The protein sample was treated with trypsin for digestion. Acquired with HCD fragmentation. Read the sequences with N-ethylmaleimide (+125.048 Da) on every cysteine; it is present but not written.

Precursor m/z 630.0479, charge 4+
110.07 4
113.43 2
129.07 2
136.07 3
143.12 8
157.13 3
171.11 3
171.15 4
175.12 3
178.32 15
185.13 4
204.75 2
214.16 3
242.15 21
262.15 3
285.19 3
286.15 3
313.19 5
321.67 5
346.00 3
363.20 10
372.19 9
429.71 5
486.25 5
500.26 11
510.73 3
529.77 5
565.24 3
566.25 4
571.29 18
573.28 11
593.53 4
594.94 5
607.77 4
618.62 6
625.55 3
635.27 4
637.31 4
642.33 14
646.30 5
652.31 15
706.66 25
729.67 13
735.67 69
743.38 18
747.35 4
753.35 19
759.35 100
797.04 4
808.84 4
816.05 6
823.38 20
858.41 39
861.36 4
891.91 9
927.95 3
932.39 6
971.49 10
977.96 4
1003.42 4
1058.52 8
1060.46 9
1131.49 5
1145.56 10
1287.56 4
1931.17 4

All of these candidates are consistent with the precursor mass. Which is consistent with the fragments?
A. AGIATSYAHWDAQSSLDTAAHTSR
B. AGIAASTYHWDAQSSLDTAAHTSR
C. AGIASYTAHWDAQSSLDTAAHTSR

C, sequence AGIASYTAHWDAQSSLDTAAHTSR. The number of matched b and y ions is 30 for A, 29 for B and 33 for C.

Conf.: high, 99%
Marked peaks: 759.35 (y21+++) | 735.67 (y20+++) | 858.41 (y8) | 706.66 (y19+++) | 242.15 (b3) | 823.38 (y15++) | 743.38 (y7) | 571.29 (y5) | 652.31 (y18+++) | 642.33 (y6) | 500.26 (y4) | 573.28 (y11++) | 971.49 (y9) | 1145.56 (y11) | 363.20 (y3) | 372.19 (y7++) | 891.91 (y16++) | 1058.52 (b10) | 143.12 (internal GI-CO) | 618.62 (y17+++) | 816.05 (y23+++) | 429.71 (y8++) | 529.77 (y10++) | 486.25 (y9++) | 594.94 (y16+++) | 321.67 (y6++) | 313.19 (b4) | 185.13 (internal IA) | 637.31 (y12++) | 977.96 (y18++) | 797.04 (y22+++) | 110.07 (Imm-H) | 214.16 (a3) | 262.15 (y2) | 286.15 (y5++) | 136.07 (Imm-Y) | 157.13 (internal IA-CO) | 285.19 (a4) | 625.55 (p-H2O++++) | 175.12 (y1) | 171.11 (internal GI) | 129.07 (b2)